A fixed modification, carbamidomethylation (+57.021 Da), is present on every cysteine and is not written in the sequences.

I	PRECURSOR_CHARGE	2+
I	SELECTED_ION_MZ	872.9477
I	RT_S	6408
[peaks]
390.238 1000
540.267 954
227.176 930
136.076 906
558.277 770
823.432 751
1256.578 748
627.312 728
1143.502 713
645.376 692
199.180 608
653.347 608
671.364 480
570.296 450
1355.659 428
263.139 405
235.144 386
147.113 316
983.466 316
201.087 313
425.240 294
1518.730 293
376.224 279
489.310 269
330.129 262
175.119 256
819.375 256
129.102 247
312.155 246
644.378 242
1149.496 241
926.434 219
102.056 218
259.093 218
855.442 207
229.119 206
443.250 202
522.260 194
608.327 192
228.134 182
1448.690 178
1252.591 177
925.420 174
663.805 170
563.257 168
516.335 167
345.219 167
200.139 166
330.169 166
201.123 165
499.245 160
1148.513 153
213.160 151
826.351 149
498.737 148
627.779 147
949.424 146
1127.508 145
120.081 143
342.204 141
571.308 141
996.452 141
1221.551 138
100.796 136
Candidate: LLYVICCPVGPYYK, 99%
Mods: only the fixed ones
Chemical formula: C83H125N17O20S2
Calculated monoisotopic mass: 1743.8728 Da
Mass error: +4.6 ppm
Share of listed intensity explained: 47%
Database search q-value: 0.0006
Measured neutral mass: 1743.881 Da
Order taken from the database: P8-V9, P11-Y13
Annotation: y(1)-H2O at 129.102, immonium Y at 136.076, y(1) at 147.113, a(2) at 199.180, int. VI at 213.160, b(2) at 227.176, int. YV-CO at 235.144, int. YV at 263.139, int. LYV at 376.224, b(3) at 390.238, b(4) at 489.310, y(4) at 570.296, y(5) at 627.312, y(7) at 823.432, y(8) at 983.466, y(9) at 1143.502, y(10) at 1256.578, y(11) at 1355.659, y(12) at 1518.730

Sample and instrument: Digested with trypsin. Fragmentation was carried out by HCD.